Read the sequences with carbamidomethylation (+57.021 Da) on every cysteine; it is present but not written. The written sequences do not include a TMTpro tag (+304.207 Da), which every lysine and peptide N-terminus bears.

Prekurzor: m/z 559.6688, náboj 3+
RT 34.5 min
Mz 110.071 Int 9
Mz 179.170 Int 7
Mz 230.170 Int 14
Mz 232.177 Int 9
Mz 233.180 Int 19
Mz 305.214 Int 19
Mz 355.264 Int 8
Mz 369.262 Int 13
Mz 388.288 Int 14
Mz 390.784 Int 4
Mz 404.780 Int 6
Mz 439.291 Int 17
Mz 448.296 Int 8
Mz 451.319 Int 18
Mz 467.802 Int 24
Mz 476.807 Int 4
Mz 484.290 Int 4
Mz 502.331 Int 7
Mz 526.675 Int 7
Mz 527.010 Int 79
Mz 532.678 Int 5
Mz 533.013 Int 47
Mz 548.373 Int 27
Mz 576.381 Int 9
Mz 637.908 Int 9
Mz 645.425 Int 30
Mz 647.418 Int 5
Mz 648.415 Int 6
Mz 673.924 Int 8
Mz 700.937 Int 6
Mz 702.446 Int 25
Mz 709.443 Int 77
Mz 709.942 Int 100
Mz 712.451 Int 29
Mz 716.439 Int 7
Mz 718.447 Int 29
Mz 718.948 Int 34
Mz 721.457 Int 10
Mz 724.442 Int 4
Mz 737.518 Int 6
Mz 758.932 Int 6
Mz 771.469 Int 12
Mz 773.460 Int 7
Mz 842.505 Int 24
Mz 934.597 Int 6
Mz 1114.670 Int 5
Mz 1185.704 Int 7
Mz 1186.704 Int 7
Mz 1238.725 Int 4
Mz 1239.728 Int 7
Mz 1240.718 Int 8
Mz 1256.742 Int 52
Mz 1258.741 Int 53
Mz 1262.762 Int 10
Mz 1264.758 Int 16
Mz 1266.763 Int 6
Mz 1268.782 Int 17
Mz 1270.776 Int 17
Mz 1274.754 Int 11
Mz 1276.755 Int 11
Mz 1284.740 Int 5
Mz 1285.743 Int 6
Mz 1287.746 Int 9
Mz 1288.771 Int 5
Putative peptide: KAS[+79.9663]GPPK
Confidence: 99%
Elemental formula: C54[13C]21H129N12[15N]6O21P | Monoisotopic mass: 1675.9844 Da | Error: +0.1 ppm | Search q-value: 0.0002 | Protein match: Cysteine-rich protein 2 (CRIP2, P52943) | Protein positions: 102-108 | Organism: Homo sapiens | Stretches of unproven order: none
Interpreted peaks: 305.214 (whole tag); 369.262 (b1(2+)); 404.780 (b2(2+)); 439.291 (b3-98(2+)); 451.319 (y1); 467.802 (b4-98(2+)); 527.010 (precursor-98(3+)); 548.373 (y2); 645.425 (y3); 702.446 (y4); 737.518 (b1); 771.469 (y5-98); 842.505 (y6-98); 934.597 (b4-98)

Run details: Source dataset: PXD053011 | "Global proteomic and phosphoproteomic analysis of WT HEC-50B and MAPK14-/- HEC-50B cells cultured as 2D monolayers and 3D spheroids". The origin of the sample is Homo sapiens. Recorded for this sample: strain: HEC-50B; material: cells; time: 12 days culture; extract: phosphopeptides (Fe-NTA enrichment); mixed conditions: wild type and MAPK14 knockout, 2D monolayer and 3D spheroid; fraction: 1. The protease here was trypsin. Fragment spectra were generated by HCD and measured on Orbitrap Exploris 480.